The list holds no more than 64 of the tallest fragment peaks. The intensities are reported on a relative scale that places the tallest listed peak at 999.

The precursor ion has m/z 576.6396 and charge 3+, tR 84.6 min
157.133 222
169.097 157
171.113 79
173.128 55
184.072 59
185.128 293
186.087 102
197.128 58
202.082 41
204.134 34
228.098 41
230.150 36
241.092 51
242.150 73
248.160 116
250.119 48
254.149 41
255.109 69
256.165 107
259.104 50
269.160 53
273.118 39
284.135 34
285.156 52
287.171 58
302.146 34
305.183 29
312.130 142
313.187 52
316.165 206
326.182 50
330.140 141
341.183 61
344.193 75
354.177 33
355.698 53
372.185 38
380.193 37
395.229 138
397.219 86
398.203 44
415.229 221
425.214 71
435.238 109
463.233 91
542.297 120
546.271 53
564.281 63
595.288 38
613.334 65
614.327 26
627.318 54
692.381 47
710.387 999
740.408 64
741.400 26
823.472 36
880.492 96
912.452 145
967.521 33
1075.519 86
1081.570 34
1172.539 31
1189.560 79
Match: IAALGINYGDLGHQTGK
Probability: 99%
Other possibilities: none
Mods: none
Formula: C76H122N22O24
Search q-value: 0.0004
Organism: Cupriavidus metallidurans
Observed mass: 1726.897 Da
Cleavage: one end was not made by the enzyme
Stretches of unproven order: I1-A2, L4-I6, G9-D10, G12-Q14, G16-K17
Fragment ions: 157.133 a2, 185.128 b2, 204.134 y2, 242.150 internal ALG, 256.165 b3, 285.156 internal GIN, 287.171 y3-H2O, 305.183 y3, 313.187 internal AALG, 415.229 y4-H2O, 595.288 y11²⁺, 627.318 y6, 740.408 y7, 912.452 y9, 1075.519 y10, 1172.539 y11-NH3, 1189.560 y11

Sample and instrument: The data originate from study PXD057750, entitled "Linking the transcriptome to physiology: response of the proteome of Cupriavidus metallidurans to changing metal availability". In terms of species, the sample is from Cupriavidus metallidurans CH34. Sample details: medium: Tris-buffered mineral salt medium with sodium gluconate. Digested with trypsin. Recorded with HCD fragmentation (instrument: Orbitrap Exploris 480).